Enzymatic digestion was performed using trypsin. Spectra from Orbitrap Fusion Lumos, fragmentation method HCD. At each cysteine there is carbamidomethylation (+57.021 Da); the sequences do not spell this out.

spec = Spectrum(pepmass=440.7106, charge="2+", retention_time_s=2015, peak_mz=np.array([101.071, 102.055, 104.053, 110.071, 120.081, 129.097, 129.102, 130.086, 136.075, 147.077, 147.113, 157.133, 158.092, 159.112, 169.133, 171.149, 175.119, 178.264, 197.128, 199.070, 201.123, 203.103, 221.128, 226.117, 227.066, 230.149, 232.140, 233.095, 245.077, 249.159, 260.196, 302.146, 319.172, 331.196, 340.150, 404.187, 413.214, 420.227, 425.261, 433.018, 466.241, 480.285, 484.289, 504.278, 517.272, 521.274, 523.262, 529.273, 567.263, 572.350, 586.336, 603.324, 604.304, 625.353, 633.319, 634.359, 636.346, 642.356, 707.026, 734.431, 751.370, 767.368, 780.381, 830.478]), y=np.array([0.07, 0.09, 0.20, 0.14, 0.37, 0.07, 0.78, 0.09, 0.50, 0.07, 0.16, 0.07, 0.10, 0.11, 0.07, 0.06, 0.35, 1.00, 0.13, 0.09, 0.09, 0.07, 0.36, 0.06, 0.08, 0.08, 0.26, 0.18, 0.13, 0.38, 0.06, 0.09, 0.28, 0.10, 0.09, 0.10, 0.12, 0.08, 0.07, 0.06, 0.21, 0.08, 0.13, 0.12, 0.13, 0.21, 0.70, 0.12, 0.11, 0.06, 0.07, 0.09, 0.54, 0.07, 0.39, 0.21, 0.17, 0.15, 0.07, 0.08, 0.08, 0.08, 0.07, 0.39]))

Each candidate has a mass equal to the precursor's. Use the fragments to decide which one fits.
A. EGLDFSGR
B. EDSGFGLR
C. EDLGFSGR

Option C, EDLGFSGR.

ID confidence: almost certain, 99%
What each peak is: y1 +R (175.119) | y2 +G (232.140) | y3 +S (319.172) | y4 +F (466.241) | y5 +G (523.262) | y6 +L (636.346) | y7 +D (751.370) | b2 +ED (245.077) | y1-NH3 (158.092) | y3-NH3 (302.146) | b2-H2O (227.066) | b3-H2O (340.150) | a1 (102.055) | immonium F (120.081)
Probable second peptide in the scan: METKPVITCLK, charge 3, m/z 440.57; its peaks: y1 (147.113) | y2 (260.196) | y3 (420.227) | y4 (521.274) | y5 (634.359) | y7 (830.478)